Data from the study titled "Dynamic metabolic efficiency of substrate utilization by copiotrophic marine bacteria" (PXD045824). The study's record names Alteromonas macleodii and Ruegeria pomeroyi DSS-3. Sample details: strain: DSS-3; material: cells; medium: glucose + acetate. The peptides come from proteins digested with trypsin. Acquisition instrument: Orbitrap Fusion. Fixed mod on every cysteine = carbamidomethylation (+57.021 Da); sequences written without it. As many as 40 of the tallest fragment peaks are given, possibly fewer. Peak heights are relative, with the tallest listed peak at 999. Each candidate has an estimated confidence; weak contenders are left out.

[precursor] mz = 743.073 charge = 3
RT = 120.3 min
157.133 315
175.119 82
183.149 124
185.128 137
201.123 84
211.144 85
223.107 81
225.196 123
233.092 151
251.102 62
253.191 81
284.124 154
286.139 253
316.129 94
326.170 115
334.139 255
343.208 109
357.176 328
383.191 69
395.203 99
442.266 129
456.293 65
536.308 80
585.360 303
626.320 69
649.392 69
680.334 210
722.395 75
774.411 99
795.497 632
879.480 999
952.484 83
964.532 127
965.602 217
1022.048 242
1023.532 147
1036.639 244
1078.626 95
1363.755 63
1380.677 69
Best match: AIDGLPLTAILTRPDGVEYGR
Match confidence: 90%
Elemental formula: C99H163N27O31; Theoretical neutral mass: 2226.2008 Da; Order not shown by the fragments: A1-I2, P6-L7, T8-D15, G16-E18, Y19-G20
Labelled peaks:
157.133 315 a2
175.119 82 y1
183.149 124 ?
185.128 137 b2
201.123 84 ?
211.144 85 ?
223.107 81 ?
225.196 123 ?
233.092 151 ?
251.102 62 ?
253.191 81 ?
284.124 154 ?
286.139 253 int(IDG)
316.129 94 ?
326.170 115 ?
334.139 255 ?
343.208 109 ?
357.176 328 b4
383.191 69 int(DGLP)
395.203 99 y3
442.266 129 ?
456.293 65 ?
536.308 80 ?
585.360 303 ?
626.320 69 ?
649.392 69 ?
680.334 210 y6
722.395 75 ?
774.411 99 y14(2+)
795.497 632 ?
879.480 999 y16(2+)
952.484 83 ?
964.532 127 y18(2+)
965.602 217 ?
1022.048 242 y19(2+)
1023.532 147 ?
1036.639 244 ?
1078.626 95 ?
1363.755 63 ?
1380.677 69 ?
Likely interfering peptide: YSTPADVLEDLATEHELPAR, 3+, precursor 743.03. Ions: b2 251.102, y3 343.208, y4 456.293, y6 722.395, y8 952.484, y12 1380.677